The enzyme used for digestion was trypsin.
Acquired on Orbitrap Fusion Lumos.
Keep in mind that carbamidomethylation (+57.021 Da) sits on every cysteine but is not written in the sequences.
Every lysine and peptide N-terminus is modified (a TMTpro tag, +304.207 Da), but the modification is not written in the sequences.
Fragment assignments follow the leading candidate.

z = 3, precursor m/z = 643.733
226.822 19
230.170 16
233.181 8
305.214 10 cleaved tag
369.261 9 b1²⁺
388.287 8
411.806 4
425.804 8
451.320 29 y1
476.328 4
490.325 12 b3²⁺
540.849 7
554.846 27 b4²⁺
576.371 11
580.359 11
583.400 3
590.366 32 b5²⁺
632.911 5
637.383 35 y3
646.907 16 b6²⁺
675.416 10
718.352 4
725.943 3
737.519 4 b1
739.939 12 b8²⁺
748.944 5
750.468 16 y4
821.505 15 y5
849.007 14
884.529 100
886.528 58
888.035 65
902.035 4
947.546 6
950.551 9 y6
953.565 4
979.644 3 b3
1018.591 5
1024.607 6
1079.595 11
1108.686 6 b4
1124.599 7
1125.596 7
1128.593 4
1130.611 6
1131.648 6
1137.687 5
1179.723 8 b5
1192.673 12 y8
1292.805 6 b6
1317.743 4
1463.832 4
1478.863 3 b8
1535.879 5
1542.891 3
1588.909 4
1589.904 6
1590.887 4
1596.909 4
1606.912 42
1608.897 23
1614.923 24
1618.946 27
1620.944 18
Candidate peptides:
* KEIEAIAS(+27.99)K (prob. 0.65)
* KEIAEIAS(+27.99)K (prob. 0.10)
The order of two neighbouring residues is in doubt.
Measured neutral mass: 1928.177 Da